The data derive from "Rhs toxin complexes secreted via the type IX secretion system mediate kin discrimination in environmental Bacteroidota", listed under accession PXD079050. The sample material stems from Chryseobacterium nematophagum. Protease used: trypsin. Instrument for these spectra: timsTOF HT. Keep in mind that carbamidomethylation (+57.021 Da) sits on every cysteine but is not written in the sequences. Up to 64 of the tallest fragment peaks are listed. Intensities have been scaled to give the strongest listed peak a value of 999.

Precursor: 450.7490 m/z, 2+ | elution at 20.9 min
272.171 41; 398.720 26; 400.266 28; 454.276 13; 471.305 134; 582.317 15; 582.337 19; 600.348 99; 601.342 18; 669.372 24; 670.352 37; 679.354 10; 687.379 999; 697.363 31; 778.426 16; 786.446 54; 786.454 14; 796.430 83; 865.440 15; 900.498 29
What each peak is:
ion	m/z
y6	687.379
y4	471.305
y5	600.348
y7	786.446
y2	272.171
y6-NH3	670.352
y3	400.266
y6-H2O	669.372
y5-H2O	582.337
y4-NH3	454.276
Potential peptides:
  NVSEAKPR (confidence 0.99)
Modified residues: none
Theoretical neutral mass: 899.4825 Da
Precursor mass error: +1.1 ppm
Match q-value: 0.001
Protein match: RNA-binding protein (D1631_10345, A0A3M7TI25)
Protein positions: 72-79
Species: Chryseobacterium nematophagum
Specificity: one end was not made by the enzyme
Stretches of unproven order: P7-R8